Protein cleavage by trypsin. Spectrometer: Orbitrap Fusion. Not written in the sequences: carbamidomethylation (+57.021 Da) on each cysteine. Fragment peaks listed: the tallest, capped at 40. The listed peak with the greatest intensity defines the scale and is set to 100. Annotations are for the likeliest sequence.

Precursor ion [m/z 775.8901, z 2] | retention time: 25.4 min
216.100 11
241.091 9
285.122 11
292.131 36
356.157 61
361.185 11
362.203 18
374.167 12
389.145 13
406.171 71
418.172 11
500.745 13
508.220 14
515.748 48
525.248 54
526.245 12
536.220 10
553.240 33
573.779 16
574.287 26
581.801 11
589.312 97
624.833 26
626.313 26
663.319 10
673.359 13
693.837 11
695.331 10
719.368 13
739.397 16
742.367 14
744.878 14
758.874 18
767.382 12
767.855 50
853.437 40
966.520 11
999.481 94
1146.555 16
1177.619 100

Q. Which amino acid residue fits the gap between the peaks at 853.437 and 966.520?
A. A gap of 113.083 fits leucine or isoleucine (L/I), residue mass 113.084.

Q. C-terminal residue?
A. K = lysine.

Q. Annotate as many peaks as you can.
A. 362.203 [y3 +QSK], 626.313 [y5 +TY], 739.397 [y6 +L], 853.437 [y7 +N], 966.520 [y8 +L], 1177.619 [y10 +PN], 589.312 [y10++], 624.833 [y11++ +A], 216.100 [b2 +NT], 374.167 [b4 +SA], 285.122 [b3-H2O], 356.157 [b4-H2O], 767.382 [p-NH3++]

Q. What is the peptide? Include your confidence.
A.
1. NTSAPNLNLTYQSK, probability 99%
Further peaks fit a co-eluting peptide: YQNFPNDVNVGER, charge 2, m/z 776.36; its peaks: 292.131 [b2], 361.185 [y3], 406.171 [b3], 553.240 [b4], 673.359 [y6], 999.481 [y9], 1146.555 [y10]